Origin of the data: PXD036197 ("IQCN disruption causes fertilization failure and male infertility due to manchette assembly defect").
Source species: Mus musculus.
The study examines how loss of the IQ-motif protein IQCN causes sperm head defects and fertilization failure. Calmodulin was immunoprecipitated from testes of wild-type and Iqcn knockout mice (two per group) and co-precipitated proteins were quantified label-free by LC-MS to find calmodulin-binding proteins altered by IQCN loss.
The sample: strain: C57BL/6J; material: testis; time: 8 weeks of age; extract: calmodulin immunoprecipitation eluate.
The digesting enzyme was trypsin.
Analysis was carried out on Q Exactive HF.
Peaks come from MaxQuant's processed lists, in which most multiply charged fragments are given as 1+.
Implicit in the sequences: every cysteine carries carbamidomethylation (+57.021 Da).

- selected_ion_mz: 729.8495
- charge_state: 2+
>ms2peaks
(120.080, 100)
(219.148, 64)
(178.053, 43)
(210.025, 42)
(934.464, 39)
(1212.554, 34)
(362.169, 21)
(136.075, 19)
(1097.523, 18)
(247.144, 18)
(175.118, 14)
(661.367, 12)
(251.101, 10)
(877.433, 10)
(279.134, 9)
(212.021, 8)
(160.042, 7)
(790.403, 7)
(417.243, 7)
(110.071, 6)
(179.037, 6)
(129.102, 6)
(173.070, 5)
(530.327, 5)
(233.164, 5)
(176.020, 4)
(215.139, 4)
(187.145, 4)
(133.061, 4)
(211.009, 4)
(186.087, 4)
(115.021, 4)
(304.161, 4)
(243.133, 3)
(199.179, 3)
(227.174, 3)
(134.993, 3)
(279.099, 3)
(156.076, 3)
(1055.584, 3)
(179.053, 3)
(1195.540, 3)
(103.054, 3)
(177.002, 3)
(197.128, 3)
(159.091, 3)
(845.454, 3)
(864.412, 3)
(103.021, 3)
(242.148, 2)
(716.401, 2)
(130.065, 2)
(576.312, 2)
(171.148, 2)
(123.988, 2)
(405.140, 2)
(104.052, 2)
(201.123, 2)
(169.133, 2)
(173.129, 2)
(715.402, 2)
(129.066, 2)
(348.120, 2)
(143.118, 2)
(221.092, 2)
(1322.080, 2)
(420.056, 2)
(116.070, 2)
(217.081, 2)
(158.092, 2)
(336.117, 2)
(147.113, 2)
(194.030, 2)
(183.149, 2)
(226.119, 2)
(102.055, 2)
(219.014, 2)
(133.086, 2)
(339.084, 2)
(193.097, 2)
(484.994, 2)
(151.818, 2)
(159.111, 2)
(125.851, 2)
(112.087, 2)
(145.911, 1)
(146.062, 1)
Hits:
1. FVDYGSEMILER (very strong)
Formula: C65H99N15O21S | Explained intensity: 60% | Bond coverage: 10 of 11 | Taxon: Mus musculus | Neutral mass: 1457.684 Da | Termini: one end was not made by the enzyme | Stretches of unproven order: F1-V2
Marked peaks: 102.055 [E immonium] | 104.052 [M immonium] | 112.087 [R-NH3 immonium] | 120.080 [F immonium] | 136.075 [Y immonium] | 158.092 [y1-NH3] | 175.118 [y1] | 193.097 [int YG-CO] | 199.179 [int IL-CO] | 215.139 [int LE-CO] | 217.081 [int SE] | 219.148 [a2] | 221.092 [int YG] | 227.174 [int IL] | 243.133 [int LE] | 247.144 [b2] | 304.161 [y2] | 336.117 [int DYG] | 348.120 [int SEM] | 362.169 [b3] | 405.140 [int GSEM] | 417.243 [y3] | 530.327 [y4] | 661.367 [y5] | 790.403 [y6] | 877.433 [y7] | 934.464 [y8] | 1097.523 [y9] | 1212.554 [y10]